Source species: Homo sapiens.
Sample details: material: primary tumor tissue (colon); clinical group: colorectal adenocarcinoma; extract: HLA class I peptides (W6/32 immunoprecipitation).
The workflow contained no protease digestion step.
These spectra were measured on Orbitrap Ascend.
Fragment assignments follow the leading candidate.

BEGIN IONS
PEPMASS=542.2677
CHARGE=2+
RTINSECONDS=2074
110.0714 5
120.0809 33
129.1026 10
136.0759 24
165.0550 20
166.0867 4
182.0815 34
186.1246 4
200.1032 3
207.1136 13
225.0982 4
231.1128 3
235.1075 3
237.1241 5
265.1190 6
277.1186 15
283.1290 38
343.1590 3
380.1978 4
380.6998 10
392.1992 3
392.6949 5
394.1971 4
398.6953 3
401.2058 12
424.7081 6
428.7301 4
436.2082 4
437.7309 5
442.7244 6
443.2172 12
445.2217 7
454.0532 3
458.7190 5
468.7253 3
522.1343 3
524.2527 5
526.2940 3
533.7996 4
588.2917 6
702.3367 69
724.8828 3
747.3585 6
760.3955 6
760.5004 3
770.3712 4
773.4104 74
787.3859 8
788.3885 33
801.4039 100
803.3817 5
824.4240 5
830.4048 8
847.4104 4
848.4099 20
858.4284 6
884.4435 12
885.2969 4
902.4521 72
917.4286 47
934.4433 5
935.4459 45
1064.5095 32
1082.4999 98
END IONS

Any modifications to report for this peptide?
No reportable modification.

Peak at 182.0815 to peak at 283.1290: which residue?
The residue mass of threonine (T) is 101.0477, which matches the gap of 101.0475.

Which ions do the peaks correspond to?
{"y1": 182.0815, "y2": 283.1290, "y7": 824.4240, "b5": 588.2917, "b6": 702.3367, "b7": 801.4039, "b7(2+)": 401.2058, "b8": 902.4521, "y2-H2O": 265.1190, "b6-NH3(2+)": 343.1590, "b7-H2O(2+)": 392.1992, "b7-NH3(2+)": 392.6949, "b8-H2O": 884.4435, "b8-H2O(2+)": 442.7244, "b8-NH3(2+)": 443.2172, "a7": 773.4104, "imm. Y": 136.0759}

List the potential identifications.
MQRATNVTY (0.99)

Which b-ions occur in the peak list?
b5, b6, b7 and b8.